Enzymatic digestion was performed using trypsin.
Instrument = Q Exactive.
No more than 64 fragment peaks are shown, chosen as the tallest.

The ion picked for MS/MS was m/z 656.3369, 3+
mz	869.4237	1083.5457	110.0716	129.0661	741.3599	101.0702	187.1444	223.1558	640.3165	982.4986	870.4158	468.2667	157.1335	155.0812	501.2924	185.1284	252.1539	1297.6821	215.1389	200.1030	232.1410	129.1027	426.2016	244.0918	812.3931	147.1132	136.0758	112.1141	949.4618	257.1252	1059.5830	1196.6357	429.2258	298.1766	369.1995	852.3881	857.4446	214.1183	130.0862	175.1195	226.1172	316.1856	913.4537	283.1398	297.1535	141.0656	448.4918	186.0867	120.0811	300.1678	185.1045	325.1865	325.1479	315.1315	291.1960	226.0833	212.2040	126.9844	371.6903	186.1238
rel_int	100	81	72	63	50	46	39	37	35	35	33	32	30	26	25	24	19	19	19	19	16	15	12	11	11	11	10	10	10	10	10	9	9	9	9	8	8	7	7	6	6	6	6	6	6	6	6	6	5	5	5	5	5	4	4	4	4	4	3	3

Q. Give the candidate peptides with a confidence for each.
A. {"GAAGAENVTITIGATGDVHGR": "secure"}

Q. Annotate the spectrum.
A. {"175.1195": "y(1)", "232.1410": "y(2)", "369.1995": "y(3)", "185.1045": "y(3)++", "468.2667": "y(4)", "640.3165": "y(6)", "741.3599": "y(7)", "812.3931": "y(8)", "869.4237": "y(9)", "982.4986": "y(10)", "1083.5457": "y(11)", "1196.6357": "y(12)", "1297.6821": "y(13)", "129.0661": "b(2)", "200.1030": "b(3)", "257.1252": "b(4)", "852.3881": "y(9)-NH3", "426.2016": "y(9)-H2O++", "101.0702": "a(2)", "186.1238": "int NV-CO", "187.1444": "int TI-CO", "214.1183": "int NV", "215.1389": "int TI", "226.0833": "int EN-H2O", "244.0918": "int EN", "298.1766": "int TIT-H2O", "315.1315": "int AEN", "316.1856": "int TIT", "110.0716": "imm(H)"}

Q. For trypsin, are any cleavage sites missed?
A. None present.

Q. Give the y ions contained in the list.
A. y1, y2, y3, y4, y6, y7, y8, y9, y10, y11, y12 and y13.

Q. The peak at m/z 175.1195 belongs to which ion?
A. The annotation at m/z 175.1195 is y(1), which stands for the last residue (R), charge 1+.